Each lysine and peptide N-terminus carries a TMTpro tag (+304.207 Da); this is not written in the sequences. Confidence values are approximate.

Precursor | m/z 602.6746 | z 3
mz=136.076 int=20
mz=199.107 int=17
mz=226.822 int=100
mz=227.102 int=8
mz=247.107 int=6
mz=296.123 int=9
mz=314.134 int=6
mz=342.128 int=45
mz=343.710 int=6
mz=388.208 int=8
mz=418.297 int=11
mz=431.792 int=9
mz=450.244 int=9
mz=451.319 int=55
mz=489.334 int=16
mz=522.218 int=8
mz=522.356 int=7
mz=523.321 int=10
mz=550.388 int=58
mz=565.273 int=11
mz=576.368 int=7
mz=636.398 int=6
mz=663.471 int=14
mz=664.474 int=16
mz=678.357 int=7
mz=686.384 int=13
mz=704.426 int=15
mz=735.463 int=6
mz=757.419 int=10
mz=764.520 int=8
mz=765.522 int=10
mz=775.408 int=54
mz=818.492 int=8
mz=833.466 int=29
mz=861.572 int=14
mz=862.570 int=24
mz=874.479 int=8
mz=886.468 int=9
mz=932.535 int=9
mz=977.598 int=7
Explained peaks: 450.244: y3 +QFR | 565.273: y4 +D | 678.357: y5 +L | 775.408: y6 +P | 388.208: y6^2 | 874.479: y7 +V | 418.297: b1 +I | 489.334: b2 +A | 576.368: b3 +S | 704.426: b4 +Q | 833.466: b5 +E | 932.535: b6 +V
Proposed peptide: IASQEVVPLDQFR [near certain]
Modifications: only the fixed ones
Monoisotopic mass: 1805.0008 Da
Mass error: +0.7 ppm
Intensity explained: 26%
Backbone bonds with an ion: 10 of 12
Species: Bdellovibrio bacteriovorus
Order taken from the database: Q11-R13

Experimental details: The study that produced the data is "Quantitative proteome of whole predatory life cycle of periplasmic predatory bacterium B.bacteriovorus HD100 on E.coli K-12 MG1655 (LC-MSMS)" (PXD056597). The specimen is from Bdellovibrio bacteriovorus HD100. Conditions of this sample: strain: HD100 and K-12 MG1655; material: cell pellet; genotype: wild type; medium: Ca/HEPES buffer. The peptides come from proteins digested with trypsin. Data were collected on Orbitrap Fusion Lumos.